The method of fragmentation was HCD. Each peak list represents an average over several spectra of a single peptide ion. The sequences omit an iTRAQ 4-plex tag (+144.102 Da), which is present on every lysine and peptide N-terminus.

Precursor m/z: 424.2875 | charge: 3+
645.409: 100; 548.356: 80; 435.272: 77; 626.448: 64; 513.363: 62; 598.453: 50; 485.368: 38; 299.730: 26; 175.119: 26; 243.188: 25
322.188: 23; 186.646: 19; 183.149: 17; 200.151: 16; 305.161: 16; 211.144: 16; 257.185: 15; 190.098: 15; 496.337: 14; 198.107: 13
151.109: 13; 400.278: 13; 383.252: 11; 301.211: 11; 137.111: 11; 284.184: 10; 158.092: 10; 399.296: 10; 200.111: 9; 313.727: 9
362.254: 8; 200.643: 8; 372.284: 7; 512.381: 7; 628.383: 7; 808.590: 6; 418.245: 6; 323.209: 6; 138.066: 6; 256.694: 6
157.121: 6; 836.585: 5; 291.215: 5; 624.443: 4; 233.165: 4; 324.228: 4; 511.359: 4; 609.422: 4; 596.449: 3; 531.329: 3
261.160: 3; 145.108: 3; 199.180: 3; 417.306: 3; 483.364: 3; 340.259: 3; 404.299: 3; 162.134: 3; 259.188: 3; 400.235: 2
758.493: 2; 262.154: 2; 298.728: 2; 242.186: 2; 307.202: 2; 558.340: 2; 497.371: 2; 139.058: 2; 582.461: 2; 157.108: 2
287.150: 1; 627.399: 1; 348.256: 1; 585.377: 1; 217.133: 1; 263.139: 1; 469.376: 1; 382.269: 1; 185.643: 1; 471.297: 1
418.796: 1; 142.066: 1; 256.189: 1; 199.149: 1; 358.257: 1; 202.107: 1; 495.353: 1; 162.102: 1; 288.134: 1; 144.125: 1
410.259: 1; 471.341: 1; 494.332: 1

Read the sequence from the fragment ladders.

Precursor at m/z 424.2875 and 3+, hence neutral mass 1269.841 Da.

From a start of water plus a proton (19.018), the y ions read from the C-terminal end:
y1 175.119: +156.101 = R
y2 322.188: +147.069 = F
y3 435.272: +113.084 = L/I
y4 548.356: +113.084 = L/I
y5 645.409: +97.053 = P
y6 758.493: +113.084 = L/I
Interval from the last y ion to the full peptide (MH+): 512.35 = an unassigned stretch

b series | from N-terminus | start H+ (1.007):
b1 301.211: +300.204 = R with the terminal +144.10
b2 400.278: +99.067 = V
b3 513.363: +113.085 = L/I
b4 626.448: +113.085 = L/I
b6 836.585: +210.137 = a mass that would fit L/I + P
From the final b ion to the whole peptide (MH+ minus water): 416.25 = an unassigned stretch

The peptide comes out as RVLLPLIFR, calculated mass 1269.841 Da. Telling L from I takes more than these masses.

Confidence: near certain
Ions assigned:
m/z 175.119: y1
m/z 322.188: y2
m/z 435.272: y3
m/z 548.356: y4
m/z 645.409: y5
m/z 323.209: y5^2
m/z 758.493: y6
m/z 301.211: b1
m/z 151.109: b1^2
m/z 400.278: b2
m/z 200.643: b2^2
m/z 513.363: b3
m/z 257.185: b3^2
m/z 626.448: b4
m/z 313.727: b4^2
m/z 362.254: b5^2
m/z 836.585: b6
m/z 418.796: b6^2
m/z 157.108: y1-18
m/z 158.092: y1-17
m/z 305.161: y2-17
m/z 418.245: y3-17
m/z 531.329: y4-17
m/z 628.383: y5-17
m/z 382.269: b2-18
m/z 383.252: b2-17
m/z 495.353: b3-18
m/z 496.337: b3-17
m/z 609.422: b4-17
m/z 372.284: a2
m/z 485.368: a3
m/z 598.453: a4
m/z 808.590: a6
m/z 183.149: LP-28 internal
m/z 211.144: LP internal
m/z 233.165: IF-28 internal
m/z 261.160: IF internal
m/z 324.228: LLP internal
m/z 471.297: PLIF internal
m/z 145.108: whole tag